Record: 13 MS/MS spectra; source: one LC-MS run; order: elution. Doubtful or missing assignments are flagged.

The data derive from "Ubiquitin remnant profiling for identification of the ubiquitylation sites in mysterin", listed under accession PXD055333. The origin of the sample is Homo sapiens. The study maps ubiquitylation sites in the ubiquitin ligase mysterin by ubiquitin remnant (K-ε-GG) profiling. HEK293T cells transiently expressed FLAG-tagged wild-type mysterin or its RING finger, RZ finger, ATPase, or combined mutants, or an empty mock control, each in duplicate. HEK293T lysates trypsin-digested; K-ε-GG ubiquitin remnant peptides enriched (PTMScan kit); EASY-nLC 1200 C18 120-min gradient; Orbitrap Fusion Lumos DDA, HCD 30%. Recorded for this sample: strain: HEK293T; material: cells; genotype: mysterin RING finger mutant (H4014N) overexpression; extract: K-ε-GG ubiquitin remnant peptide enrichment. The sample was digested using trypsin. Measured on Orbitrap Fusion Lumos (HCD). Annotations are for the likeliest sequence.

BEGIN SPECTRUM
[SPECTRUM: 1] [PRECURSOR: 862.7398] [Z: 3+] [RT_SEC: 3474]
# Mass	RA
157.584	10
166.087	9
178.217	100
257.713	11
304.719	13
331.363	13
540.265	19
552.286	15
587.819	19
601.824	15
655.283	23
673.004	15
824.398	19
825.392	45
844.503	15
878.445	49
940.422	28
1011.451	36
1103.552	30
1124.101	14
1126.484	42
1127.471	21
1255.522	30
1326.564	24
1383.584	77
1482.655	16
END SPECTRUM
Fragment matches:
540.265  y4
552.286  b10^2+
601.824  b11^2+
655.283  y5
825.392  y7
940.422  y8
1011.451  y9
1103.552  b10
1126.484  y10
1255.522  y11
1326.564  y12
1383.584  y13
1482.655  y14
Possible identities:
1. GTGARPYTGK(+114.04)VGAEDADGIDMAYR as its M+1 isotope	probable
Measured neutral mass: 2585.198 Da (M+1 peak); Order not shown by the fragments: G1-K10, G18-I19, M21-R24

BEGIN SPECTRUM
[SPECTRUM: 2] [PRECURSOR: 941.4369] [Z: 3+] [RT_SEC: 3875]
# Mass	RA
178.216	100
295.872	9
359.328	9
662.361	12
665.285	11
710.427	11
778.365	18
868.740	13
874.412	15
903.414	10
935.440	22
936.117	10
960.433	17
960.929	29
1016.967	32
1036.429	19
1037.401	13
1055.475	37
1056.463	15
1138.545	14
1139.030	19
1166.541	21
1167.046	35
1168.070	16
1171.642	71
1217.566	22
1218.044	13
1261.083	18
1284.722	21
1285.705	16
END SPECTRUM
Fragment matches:
665.285  y5
778.365  y6
874.412  y7-18
903.414  y14^2+
935.440  precursor-17^3+
960.433  y15^2+
960.929  y15^2+ isotope
1016.967  y16^2+
1055.475  y8
1166.541  y18^2+
1167.046  y18^2+ isotope
Possible identities:
1. EATSTGK(+114.04)LNQENEHIYNLWC(+57.02)SGR as its M+1 isotope	uncertain
2. EATSTGK(+114.04)LN(+0.98)QENEHIYNLWC(+57.02)SGR	outside chance
3. EATSTGK(+114.04)LNQEN(+0.98)EHIYNLWC(+57.02)SGR	outside chance
Measured neutral mass: 2821.289 Da (M+1 peak)

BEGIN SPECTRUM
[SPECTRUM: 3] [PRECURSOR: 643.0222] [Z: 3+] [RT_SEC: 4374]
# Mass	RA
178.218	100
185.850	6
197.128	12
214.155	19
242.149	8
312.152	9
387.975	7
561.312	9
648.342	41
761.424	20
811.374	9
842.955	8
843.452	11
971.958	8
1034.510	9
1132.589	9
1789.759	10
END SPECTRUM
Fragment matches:
197.128  internal PV
214.155  a2
242.149  b2
312.152  internal PVD
561.312  y4
648.342  y5
761.424  y6
842.955  y14^2+
843.452  y14^2+ isotope
1034.510  b9-18
1132.589  y9
Possible identities:
1. QLPVDIQEEILSGK(+114.04)SR as its M+1 isotope	probable
Measured neutral mass: 1926.045 Da (M+1 peak); Order not shown by the fragments: Q1-L2, P3-Q7, E8-I10, G13-R16

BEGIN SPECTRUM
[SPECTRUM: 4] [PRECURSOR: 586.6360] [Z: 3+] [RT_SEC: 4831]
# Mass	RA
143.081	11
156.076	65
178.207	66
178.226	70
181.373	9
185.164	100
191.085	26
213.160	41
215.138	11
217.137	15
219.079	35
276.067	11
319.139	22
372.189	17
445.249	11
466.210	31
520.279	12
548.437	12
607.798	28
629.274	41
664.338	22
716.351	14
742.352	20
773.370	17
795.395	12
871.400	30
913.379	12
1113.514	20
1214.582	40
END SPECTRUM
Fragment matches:
156.076  y1
185.164  a2
191.085  internal SM-28
213.160  b2
215.138  internal LT
219.079  internal SM
319.139  y2
372.189  internal K(+114.04)E
466.210  y3
607.798  y8^2+
629.274  y4
664.338  y9^2+
742.352  y5
773.370  y11^2+
871.400  y6
1214.582  y8
Possible identities:
1. IVSMLTK(+114.04)ELYFYH	secure
Measured neutral mass: 1756.886 Da; Termini: one end was not made by the enzyme; Order not shown by the fragments: I1-V2, S3-M4, T6-K7

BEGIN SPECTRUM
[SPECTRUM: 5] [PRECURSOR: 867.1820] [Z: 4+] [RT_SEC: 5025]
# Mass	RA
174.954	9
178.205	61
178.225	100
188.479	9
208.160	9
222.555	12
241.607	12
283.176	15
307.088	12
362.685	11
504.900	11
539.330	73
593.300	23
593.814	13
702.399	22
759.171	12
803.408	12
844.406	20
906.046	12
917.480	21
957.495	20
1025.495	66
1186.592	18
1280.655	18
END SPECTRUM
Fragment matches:
283.176  internal PGK
539.330  y5
593.300  b11^2+
702.399  y6
844.406  b8
917.480  y8
957.495  b9
1025.495  y18^2+
Possible identities:
1. SLK(+114.04)SGDAAIVEMVPGKPMC(+57.02)VESFSQYPPLGR as its M+1 isotope	uncertain
Measured neutral mass: 3464.699 Da (M+1 peak)

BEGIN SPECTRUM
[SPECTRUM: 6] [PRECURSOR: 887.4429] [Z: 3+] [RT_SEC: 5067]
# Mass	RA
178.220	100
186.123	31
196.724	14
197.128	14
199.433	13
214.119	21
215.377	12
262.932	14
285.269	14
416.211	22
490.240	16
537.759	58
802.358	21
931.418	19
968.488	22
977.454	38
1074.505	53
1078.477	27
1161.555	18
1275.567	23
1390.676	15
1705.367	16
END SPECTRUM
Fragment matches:
490.240  y4
537.759  y9^2+
977.454  y8
1074.505  y9
1161.555  y10
1275.567  y11
Possible identities:
1. IPDGYLEK(+114.04)LQINSPPFDQPMSR as its M+1 isotope	uncertain
Measured neutral mass: 2659.307 Da (M+1 peak)

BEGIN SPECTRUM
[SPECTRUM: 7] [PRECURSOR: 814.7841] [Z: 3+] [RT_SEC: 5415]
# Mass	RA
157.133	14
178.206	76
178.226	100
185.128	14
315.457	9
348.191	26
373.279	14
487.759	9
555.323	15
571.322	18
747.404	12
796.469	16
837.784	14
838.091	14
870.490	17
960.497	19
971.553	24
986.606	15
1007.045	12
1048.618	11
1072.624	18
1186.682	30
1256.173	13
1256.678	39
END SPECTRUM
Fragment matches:
555.323  b4
571.322  y5
870.490  y8
960.497  b8
971.553  y9
1256.678  y12
Possible identities:
1. QK(+114.04)ALNAGYILN(+0.98)GLTVSIPGLER	favoured
Measured neutral mass: 2441.330 Da

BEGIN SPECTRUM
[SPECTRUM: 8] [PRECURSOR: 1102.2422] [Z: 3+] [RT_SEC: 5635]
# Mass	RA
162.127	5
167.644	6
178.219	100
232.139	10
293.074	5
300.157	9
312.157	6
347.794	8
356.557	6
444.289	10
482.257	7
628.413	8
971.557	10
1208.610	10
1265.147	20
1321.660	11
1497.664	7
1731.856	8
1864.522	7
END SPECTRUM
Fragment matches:
232.139  y2
444.289  y4
482.257  b5-18
628.413  y6
971.557  y10
1731.856  y15
Possible identities:
1. SLGELYILNVNDIQETC(+57.02)QK(+114.04)NAASALLVGR as its M+1 isotope	uncertain
Measured neutral mass: 3303.705 Da (M+1 peak)

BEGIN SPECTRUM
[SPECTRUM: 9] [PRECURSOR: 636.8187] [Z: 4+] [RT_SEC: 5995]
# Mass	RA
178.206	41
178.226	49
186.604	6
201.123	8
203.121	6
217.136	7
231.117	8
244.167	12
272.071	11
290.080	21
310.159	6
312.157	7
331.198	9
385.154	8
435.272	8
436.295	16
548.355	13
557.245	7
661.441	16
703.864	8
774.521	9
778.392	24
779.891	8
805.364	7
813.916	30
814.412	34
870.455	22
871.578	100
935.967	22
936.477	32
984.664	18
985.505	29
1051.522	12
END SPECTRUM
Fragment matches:
244.167  y2
331.198  y3
557.245  b6-18
703.864  y10-18^2+
778.392  y11^2+
805.364  b8
813.916  y12^2+
814.412  y12^2+ isotope
870.455  y13^2+
935.967  y14^2+
936.477  y14^2+ isotope
985.505  y15^2+
Possible identities:
1. AGDSLMVMIAMK(+226.08)MEHTIKSPK	outside chance
2. AGDSLMVMIAMKMEHTIK(+226.08)SPK	outside chance
Measured neutral mass: 2543.246 Da

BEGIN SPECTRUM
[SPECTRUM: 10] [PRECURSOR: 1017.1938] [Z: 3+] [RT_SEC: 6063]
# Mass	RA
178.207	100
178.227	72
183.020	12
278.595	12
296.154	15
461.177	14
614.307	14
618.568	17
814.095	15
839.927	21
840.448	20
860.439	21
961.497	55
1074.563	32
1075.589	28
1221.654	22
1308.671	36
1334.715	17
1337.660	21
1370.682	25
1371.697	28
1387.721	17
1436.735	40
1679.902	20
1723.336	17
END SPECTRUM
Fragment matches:
839.927  y13^2+
860.439  y7
961.497  y8
1074.563  y9
1221.654  y10
1308.671  y11
1337.660  b22^2+
1370.682  b12
1371.697  b12 isotope
1436.735  y12
Possible identities:
1. LKENADLEWTAVK(+114.04)QSFLTEVEQLSR as its M+1 isotope	probable
Measured neutral mass: 3048.560 Da (M+1 peak); Order not shown by the fragments: L1-V12, E19-Q22, L23-R25

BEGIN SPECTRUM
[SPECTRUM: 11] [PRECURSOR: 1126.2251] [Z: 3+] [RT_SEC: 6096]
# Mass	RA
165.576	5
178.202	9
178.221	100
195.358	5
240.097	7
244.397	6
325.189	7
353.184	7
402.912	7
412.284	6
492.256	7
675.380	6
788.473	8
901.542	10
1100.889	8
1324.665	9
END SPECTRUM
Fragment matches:
240.097  b2-18
353.184  b3-18
675.380  y6
788.473  y7
901.542  y8
1324.665  y22^2+
Possible identities:
1. EQLLEDSTEDLDYGFLSNYK(+114.04)LLNTAITR as its M+1 isotope	uncertain
Measured neutral mass: 3375.653 Da (M+1 peak)

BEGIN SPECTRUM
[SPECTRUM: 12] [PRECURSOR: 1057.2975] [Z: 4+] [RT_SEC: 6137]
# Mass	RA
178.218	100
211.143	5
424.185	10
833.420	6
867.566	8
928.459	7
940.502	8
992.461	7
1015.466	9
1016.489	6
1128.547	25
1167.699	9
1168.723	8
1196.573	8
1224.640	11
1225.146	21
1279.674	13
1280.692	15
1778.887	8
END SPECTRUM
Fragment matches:
424.185  internal PPDN
940.502  y6
1015.466  b9
1128.547  b10
1224.640  y20^2+
1225.146  y20^2+ isotope
1279.674  y9
1778.887  y14
Possible identities:
1. VVEFSC(+57.02)GHVIPPDNILPLVIC(+57.02)SGISNQPLEFTFQK(+114.04)R as its M+1 isotope	uncertain
Measured neutral mass: 4225.161 Da (M+1 peak)

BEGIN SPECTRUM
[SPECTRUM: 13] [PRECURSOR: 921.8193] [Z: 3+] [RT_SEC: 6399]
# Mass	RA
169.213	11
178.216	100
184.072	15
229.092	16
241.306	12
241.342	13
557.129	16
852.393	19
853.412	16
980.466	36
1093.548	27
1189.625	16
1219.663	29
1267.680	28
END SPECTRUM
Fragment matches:
229.092  b2
852.393  y7
980.466  y8
1093.548  y9
1267.680  y21^2+
Possible identities:
1. NNPPTIVHDK(+114.04)VLNLIQSWADAFR as its M+1 isotope	uncertain
Measured neutral mass: 2762.436 Da (M+1 peak)